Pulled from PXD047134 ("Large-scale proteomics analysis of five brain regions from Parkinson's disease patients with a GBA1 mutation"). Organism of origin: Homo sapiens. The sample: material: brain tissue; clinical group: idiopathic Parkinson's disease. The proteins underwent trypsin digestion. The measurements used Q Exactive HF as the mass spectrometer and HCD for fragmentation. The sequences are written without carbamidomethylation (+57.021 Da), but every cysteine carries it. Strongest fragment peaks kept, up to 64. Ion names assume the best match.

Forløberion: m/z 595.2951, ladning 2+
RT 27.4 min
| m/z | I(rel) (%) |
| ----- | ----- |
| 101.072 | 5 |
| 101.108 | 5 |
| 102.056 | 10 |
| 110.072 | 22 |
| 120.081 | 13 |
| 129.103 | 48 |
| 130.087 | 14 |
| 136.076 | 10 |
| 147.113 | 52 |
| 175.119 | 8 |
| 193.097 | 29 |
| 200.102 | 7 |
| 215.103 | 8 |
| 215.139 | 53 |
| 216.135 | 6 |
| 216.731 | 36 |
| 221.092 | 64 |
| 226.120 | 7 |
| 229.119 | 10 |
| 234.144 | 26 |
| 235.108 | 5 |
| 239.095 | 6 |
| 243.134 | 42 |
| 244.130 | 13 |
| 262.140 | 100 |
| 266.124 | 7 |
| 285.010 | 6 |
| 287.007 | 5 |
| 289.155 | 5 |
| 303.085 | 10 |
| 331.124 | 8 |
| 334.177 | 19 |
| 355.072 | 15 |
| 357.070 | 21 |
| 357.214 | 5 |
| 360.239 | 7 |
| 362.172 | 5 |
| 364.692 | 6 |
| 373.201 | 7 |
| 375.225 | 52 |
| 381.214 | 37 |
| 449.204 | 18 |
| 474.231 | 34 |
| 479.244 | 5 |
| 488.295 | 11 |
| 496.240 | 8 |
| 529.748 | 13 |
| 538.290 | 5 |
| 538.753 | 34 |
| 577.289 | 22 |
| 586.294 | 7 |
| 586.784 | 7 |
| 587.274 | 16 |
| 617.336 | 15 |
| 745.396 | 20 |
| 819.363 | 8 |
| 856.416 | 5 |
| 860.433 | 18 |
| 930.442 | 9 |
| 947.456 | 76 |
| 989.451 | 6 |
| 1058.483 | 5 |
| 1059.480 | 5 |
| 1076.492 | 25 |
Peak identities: 101.072 -> imm. Q | 101.108 -> imm. K | 102.056 -> imm. E | 129.103 -> y1-H2O | 130.087 -> y1-NH3 | 147.113 -> y1 | 215.139 -> a2 | 243.134 -> b2 | 331.124 -> int. SDQ | 360.239 -> y3 | 364.692 -> y6-NH3++ | 373.201 -> y6++ | 474.231 -> y8++ | 488.295 -> y4 | 529.748 -> y9-H2O++ | 538.753 -> y9++ | 586.294 -> p-H2O++ | 586.784 -> p-NH3++ | 617.336 -> y5 | 745.396 -> y6 | 947.456 -> y8 | 1058.483 -> y9-H2O | 1059.480 -> y9-NH3 | 1076.492 -> y9
Proposed sequence: IESDQEQGRK (high)
PTMs: none
Elemental formula: C47H80N16O20
Bond coverage: 7 of 9
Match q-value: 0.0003
Observed mass: 1188.576 Da
Residues the ladder does not order: S3-D4, G8-R9